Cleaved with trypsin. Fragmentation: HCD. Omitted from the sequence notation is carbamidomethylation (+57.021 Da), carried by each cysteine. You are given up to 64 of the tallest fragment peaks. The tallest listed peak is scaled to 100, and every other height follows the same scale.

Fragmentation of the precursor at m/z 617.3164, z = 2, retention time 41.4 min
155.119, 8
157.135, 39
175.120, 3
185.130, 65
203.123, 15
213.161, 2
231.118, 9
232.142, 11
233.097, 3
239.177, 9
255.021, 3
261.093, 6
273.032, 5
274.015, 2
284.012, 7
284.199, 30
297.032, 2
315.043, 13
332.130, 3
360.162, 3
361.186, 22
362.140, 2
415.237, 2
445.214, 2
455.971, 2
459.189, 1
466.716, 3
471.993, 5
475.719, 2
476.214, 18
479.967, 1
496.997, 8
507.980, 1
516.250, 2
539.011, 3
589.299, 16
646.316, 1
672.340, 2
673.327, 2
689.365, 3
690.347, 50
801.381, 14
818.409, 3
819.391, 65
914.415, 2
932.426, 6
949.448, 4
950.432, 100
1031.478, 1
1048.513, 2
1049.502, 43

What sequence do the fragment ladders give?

For the precursor at m/z 617.3164 in charge state 2+, the neutral mass is 1232.618 Da.

y series, reading in from the C-terminus, initial value water plus a proton (19.018):
y1 175.120: +156.102 = R
y2 232.142: +57.022 = G
y3 361.186: +129.044 = E
y4 476.214: +115.028 = perhaps D
y5 589.299: +113.085 = L/I
y6 690.347: +101.048 = T
y7 819.391: +129.044 = E
y8 950.432: +131.041 = M
y9 1049.502: +99.070 = V
MH+ minus the last y ion: 184.12 = a gap, perhaps A + L/I

Stepping through the b ions from the N-terminus, beginning from a proton (1.007):
b2 185.130: +184.123 = a gap, perhaps A + L/I
b3 284.199: +99.069 = V
b4 415.237: +131.038 = M

What the steps support is {184.123}VMETL{115.028}EGR; they leave the rest open. Each L may be isoleucine.

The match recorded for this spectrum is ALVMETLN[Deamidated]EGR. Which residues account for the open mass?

AL accounts for the 184.123 gap (calc. 184.121).
N[Deamidated] accounts for the 115.028 gap (calc. 115.027).
Peptide mass: 1232.607 Da (calculated).

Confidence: confident
Peak labels:
| m/z | ion |
|---|---|
| 157.135 | a2 |
| 175.120 | y1 |
| 185.130 | b2 |
| 203.123 | internal VM-CO |
| 213.161 | internal LV |
| 231.118 | internal VM |
| 232.142 | y2 |
| 233.097 | internal ME-CO |
| 261.093 | internal ME |
| 284.199 | b3 |
| 360.162 | internal VME |
| 361.186 | y3 |
| 362.140 | internal MET |
| 415.237 | b4 |
| 459.189 | y4-NH3 |
| 466.716 | y8-H2O^2 |
| 475.719 | y8^2 |
| 476.214 | y4 |
| 516.250 | y9-H2O^2 |
| 589.299 | y5 |
| 672.340 | y6-H2O |
| 673.327 | y6-NH3 |
| 690.347 | y6 |
| 801.381 | y7-H2O |
| 819.391 | y7 |
| 932.426 | y8-H2O |
| 950.432 | y8 |
| 1049.502 | y9 |